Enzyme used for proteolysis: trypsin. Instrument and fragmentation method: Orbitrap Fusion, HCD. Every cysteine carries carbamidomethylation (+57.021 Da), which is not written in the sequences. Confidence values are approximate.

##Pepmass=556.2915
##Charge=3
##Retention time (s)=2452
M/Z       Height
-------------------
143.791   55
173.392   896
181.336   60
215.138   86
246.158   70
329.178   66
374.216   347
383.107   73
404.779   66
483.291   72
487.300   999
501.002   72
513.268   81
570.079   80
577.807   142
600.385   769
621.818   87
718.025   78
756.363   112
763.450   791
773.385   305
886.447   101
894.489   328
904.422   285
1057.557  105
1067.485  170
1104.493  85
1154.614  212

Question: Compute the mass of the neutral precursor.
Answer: A neutral mass of 1665.853 Da follows from (m/z − 1.00728) × 3.

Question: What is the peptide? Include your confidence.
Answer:
1. ITNPSPYMYLLQAR (firm, 99%)

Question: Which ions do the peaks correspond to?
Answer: 487.300 y4; 763.450 y6; 600.385 y5; 374.216 y3; 894.489 y7; 773.385 b7; 904.422 b8; 1154.614 y9; 1067.485 b9; 577.807 y9++; 756.363 b7-NH3; 1057.557 y8; 215.138 b2; 513.268 b5; 246.158 y2

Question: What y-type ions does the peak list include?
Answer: y2, y3, y4, y5, y6, y7, y8 and y9.

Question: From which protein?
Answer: Anthranilate synthase component 1 (trpE, A0A0D8FUL2), residues 269 to 282.

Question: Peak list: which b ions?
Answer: b2, b5, b7, b8 and b9.